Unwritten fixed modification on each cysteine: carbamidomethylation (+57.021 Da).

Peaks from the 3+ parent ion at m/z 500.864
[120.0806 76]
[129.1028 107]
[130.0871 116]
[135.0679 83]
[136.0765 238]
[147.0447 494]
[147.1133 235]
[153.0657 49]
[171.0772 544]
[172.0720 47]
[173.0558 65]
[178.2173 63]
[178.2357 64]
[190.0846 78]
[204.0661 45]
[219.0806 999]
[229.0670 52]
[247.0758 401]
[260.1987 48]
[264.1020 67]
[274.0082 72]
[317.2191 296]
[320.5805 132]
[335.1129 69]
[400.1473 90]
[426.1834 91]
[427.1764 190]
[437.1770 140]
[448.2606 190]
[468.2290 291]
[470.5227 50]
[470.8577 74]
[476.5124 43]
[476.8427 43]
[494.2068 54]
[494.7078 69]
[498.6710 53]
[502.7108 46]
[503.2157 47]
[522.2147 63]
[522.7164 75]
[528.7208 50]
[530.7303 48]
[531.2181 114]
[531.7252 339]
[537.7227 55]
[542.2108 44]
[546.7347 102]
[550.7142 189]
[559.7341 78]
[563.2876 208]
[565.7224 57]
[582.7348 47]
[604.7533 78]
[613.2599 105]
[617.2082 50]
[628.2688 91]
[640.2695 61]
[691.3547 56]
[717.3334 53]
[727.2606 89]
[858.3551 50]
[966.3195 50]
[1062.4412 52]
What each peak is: no assignments
Plausible peptides: none found
Observed mass: 1499.570 Da

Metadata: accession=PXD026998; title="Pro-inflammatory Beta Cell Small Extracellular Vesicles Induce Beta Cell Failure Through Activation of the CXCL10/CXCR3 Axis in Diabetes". The sample was prepared from Mus musculus. Conditions of this sample: strain: MIN6; material: small extracellular vesicles from beta cells; treatment: pro-inflammatory cytokines. Proteins were subjected to digestion with trypsin. Instrument: Orbitrap Fusion Lumos; fragmentation: HCD.